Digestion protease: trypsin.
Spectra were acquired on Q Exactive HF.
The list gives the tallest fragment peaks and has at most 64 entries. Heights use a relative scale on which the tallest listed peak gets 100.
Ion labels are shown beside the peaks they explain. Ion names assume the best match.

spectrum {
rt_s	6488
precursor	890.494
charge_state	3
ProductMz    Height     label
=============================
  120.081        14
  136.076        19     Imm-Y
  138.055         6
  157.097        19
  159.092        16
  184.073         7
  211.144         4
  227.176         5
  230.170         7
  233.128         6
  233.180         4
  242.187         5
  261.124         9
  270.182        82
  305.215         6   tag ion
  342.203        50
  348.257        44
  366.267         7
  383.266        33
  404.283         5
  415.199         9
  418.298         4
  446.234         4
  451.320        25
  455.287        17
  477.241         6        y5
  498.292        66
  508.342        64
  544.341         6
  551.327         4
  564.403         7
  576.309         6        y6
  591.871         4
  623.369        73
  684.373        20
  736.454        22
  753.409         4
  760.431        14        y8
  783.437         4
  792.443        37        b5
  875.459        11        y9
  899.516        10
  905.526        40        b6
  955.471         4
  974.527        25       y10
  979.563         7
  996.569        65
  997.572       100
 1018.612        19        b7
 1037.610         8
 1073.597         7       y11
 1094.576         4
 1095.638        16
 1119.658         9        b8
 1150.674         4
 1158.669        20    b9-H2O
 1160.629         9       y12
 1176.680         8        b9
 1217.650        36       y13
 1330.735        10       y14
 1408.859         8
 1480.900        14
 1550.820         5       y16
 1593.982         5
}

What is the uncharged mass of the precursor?
2668.460 Da [(m/z − 1.00728) × 3].

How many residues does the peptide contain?
Peptide length = 24 residues.

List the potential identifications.
[+304.2071]-ETSLGLLTGYLGSVVDAIVSSAGR
Chance of being right: 0.99
Could also be: nothing close

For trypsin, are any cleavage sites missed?
No, none.

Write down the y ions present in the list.
y5, y6, y8, y9, y10, y11, y12, y13, y14 and y16.

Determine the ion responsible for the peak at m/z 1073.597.
m/z: 1073.597 | Ion: y11 | Description: the last 11 residues (VVDAIVSSAGR), charge 1+

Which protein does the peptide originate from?
RAS protein activator like 1 (Rasal1, D3ZHY9), residues 408 to 431.